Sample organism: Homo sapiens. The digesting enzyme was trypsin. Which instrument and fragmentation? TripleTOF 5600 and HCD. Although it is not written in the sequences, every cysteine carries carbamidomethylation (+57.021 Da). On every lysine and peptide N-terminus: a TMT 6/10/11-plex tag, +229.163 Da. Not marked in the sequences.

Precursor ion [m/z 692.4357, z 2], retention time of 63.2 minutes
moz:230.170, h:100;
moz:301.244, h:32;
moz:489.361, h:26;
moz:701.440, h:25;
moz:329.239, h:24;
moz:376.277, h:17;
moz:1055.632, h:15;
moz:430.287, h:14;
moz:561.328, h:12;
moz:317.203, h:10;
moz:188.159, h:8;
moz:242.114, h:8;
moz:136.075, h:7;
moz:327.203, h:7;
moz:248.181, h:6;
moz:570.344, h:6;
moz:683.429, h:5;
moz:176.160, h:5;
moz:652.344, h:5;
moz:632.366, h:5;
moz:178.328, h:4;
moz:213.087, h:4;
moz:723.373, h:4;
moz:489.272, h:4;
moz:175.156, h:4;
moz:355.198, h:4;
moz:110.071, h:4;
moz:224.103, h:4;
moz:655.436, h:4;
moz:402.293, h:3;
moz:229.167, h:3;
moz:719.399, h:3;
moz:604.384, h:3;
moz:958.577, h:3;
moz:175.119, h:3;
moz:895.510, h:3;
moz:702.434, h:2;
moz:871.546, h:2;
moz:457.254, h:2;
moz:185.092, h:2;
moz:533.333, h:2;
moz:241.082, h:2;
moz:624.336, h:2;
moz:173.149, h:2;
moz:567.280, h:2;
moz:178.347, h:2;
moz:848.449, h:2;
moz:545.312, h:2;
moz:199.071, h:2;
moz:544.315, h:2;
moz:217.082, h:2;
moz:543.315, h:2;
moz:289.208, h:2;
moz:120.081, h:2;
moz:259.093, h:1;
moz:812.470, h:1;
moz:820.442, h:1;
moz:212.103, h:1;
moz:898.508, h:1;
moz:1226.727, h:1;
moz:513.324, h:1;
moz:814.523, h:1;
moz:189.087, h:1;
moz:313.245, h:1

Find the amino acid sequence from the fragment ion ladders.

The 2+ precursor ion, m/z 692.4357, has neutral mass 1382.857 Da.

y series, C-terminal end first, starting from the mass of water plus a proton (19.018):
y1 376.277: +357.259 = K(+229.16)
y2 489.361: +113.084 = L/I
y3 604.384: +115.023 = D
y4 701.440: +97.056 = P
y5 814.523: +113.083 = L/I
y6 871.546: +57.023 = G
y7 958.577: +87.031 = S
y8 1055.632: +97.055 = P
MH+ minus the last y ion: 328.23 = V with the terminal +229.16

b fragments, read from the N-terminus, starting with one proton (1.007):
b1 329.239: +328.232 = V with the terminal +229.16
b3 513.324: +184.085 = a mass that would fit P + S
b4 570.344: +57.020 = G
b5 683.429: +113.085 = L/I
b7 895.510: +212.081 = a mass that would fit D + P
From the last b ion up to MH+ less water: 470.34 = a mass that would fit K(+229.16) + L/I

It matches VPSGLPDLK, which is 1382.854 Da by calculation. Note that the steps do not separate L from I.

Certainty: 99%
Ion assignments:
224.103: int. PSG-18
230.170: whole tag
242.114: int. PSG
301.244: a1
329.239: b1
355.198: int. PSGL
376.277: y1
489.361: y2
513.324: b3
567.280: int. PSGLPD
570.344: b4
604.384: y3
655.436: a5
683.429: b5
701.440: y4
814.523: y5
871.546: y6
895.510: b7
958.577: y7
1055.632: y8